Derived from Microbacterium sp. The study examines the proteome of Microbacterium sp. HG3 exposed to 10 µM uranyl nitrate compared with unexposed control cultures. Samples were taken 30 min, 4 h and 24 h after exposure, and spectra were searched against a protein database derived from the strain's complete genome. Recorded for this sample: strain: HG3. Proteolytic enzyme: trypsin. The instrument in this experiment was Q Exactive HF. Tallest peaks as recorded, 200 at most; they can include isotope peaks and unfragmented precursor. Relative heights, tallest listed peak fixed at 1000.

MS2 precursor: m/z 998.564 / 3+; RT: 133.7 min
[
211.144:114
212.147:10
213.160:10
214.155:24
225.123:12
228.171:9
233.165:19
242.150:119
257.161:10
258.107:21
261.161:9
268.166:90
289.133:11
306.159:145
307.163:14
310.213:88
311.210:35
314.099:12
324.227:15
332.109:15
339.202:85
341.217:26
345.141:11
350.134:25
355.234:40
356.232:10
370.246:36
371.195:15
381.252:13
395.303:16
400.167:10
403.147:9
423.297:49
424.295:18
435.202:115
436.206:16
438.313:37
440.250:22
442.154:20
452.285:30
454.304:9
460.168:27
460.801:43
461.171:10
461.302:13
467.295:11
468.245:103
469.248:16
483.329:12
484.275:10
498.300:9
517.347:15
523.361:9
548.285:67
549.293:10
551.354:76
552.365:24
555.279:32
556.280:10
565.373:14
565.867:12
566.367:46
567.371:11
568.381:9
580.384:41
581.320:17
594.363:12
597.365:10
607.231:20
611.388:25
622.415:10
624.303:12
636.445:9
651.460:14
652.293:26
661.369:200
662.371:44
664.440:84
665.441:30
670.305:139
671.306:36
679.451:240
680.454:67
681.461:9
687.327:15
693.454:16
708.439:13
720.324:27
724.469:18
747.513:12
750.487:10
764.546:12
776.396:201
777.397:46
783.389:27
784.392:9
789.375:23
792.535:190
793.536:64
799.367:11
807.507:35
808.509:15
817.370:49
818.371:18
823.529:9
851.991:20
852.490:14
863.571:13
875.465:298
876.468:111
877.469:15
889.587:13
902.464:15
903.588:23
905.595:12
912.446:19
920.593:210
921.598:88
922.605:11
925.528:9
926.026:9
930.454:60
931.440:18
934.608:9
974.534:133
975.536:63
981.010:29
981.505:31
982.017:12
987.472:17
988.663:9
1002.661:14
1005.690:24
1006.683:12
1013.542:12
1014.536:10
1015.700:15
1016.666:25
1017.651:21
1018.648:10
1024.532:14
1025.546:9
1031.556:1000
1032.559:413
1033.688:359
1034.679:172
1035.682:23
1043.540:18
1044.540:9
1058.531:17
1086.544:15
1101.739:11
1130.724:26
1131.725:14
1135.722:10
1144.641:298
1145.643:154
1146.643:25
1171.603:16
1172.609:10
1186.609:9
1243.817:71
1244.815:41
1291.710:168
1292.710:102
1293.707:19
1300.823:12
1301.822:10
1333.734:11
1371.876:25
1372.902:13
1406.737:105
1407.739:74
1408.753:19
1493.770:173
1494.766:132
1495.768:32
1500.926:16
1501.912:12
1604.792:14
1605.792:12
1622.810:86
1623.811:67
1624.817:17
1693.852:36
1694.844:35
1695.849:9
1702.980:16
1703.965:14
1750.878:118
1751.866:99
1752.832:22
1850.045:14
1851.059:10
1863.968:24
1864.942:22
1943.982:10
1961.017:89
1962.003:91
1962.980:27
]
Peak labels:
  306.16 y2 +MR
  435.20 y3 +E
  548.29 y4 +I
  661.37 y5 +L
  776.40 y6 +D
  875.47 y7 +V
  974.53 y8 +V
  1031.56 y9 +G
  1144.64 y10 +I
  1291.71 y11 +F
  1406.74 y12 +D
  1493.77 y13 +S
  1622.81 y14 +E
  1693.85 y15 +A
  1750.88 y16 +G
  1863.97 y17 +I
  1961.02 y18 +P
  981.01 y18++
  242.15 b3 +LGA
  370.25 b4 +K
  467.30 b5 +P
  580.38 b6 +L
  679.45 b7 +V
  792.54 b8 +I
  920.59 b9 +Q
  460.80 b9++
  1033.69 b10 +L
  517.35 b10++
  1130.72 b11 +P
  565.87 b11++
  1243.82 b12 +I
  622.42 b12++
  1300.82 b13 +G
  1371.88 b14 +A
  1500.93 b15 +E
  1702.98 b17 +SD
  851.99 b17++
  1850.05 b18 +F
  925.53 b18++
  289.13 y2-NH3
  1013.54 y9-H2O
  1604.79 y14-H2O
  1943.98 y18-NH3
  452.29 b9-NH3++
  214.16 a3
  651.46 a7
  1005.69 a10
  211.14 int PL
  213.16 int LV
  233.17 int FI-CO
  257.16 int GAK
  258.11 int GAE
  261.16 int FI
  268.17 int PIG
  310.21 int PLV
  314.10 int ESD-H2O
  324.23 int LPI
  332.11 int ESD
  339.20 int QLP
  341.22 int VIQ
  345.14 int GAES
  350.13 int SDF
  355.23 int IQL
  371.20 int IGAE
  381.25 int LPIG
  403.15 int AESD
  423.30 int PLVI
  454.30 int LVIQ
  468.25 int PIGAE
  551.35 int PLVIQ
  555.28 int PIGAES
  664.44 int PLVIQL
  212.15 int PL M+1
  307.16 y2 M+1
  436.21 y3 M+1
  461.30 b9++ M+1
  469.25 int PIGAE M+1
  549.29 y4 M+1
  556.28 int PIGAES M+1
  662.37 y5 M+1
  665.44 int PLVIQL M+1
  680.45 b7 M+1
  681.46 b7 M+2
  777.40 y6 M+1
  793.54 b8 M+1
  852.49 b17++ M+1
  876.47 y7 M+1
  877.47 y7 M+2
  921.60 b9 M+1
  922.61 b9 M+2
  926.03 b18++ M+1
  975.54 y8 M+1
  981.51 y18++ M+1
  1032.56 y9 M+1
  1131.73 b11 M+1
  1145.64 y10 M+1
  1146.64 y10 M+2
  1244.82 b12 M+1
  1292.71 y11 M+1
  1293.71 y11 M+2
  1301.82 b13 M+1
  1407.74 y12 M+1
  1408.75 y12 M+2
  1494.77 y13 M+1
  1495.77 y13 M+2
  1605.79 y14-H2O M+1
  1623.81 y14 M+1
  1624.82 y14 M+2
  1694.84 y15 M+1
  1695.85 y15 M+2
  1851.06 b18 M+1
Top hit: LGAKPLVIQLPIGAESDFIGVVDLIEMR
Est. probability: 0.99
Also possible: none
PTMs: none
Elemental formula: C137H229N33O39S
Theoretical neutral mass: 2992.6671 Da
Intensity explained: 80%
Backbone bonds with an ion: 24 of 27
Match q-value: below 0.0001